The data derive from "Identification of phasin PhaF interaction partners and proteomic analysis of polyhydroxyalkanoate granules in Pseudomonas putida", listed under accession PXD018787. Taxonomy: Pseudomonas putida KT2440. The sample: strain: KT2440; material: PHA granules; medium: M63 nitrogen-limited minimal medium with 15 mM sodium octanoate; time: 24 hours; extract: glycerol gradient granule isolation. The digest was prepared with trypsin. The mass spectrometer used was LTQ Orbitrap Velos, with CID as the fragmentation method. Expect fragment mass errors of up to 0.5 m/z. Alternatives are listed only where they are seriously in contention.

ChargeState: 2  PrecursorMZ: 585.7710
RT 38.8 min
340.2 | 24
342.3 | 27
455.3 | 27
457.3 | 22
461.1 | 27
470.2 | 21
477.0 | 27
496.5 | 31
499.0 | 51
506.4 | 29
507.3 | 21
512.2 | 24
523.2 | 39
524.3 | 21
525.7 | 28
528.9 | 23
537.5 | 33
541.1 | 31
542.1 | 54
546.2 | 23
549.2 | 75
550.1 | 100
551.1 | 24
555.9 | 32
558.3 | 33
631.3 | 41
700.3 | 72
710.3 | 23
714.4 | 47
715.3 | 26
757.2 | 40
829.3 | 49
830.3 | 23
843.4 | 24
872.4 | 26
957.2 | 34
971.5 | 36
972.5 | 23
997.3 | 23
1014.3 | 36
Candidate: (cam)-VGQEGADYFK
Probability correct: 65%
Observed mass: 1169.527 Da
Identified fragments:
y3+: 457.3
y6+: 700.3
y7+: 829.3
y8+: 957.2
y9+: 1014.3
b3+: 342.3
b7+: 714.4
y9-NH3+: 997.3
b7+ iso1: 715.3
y7+ iso1: 830.3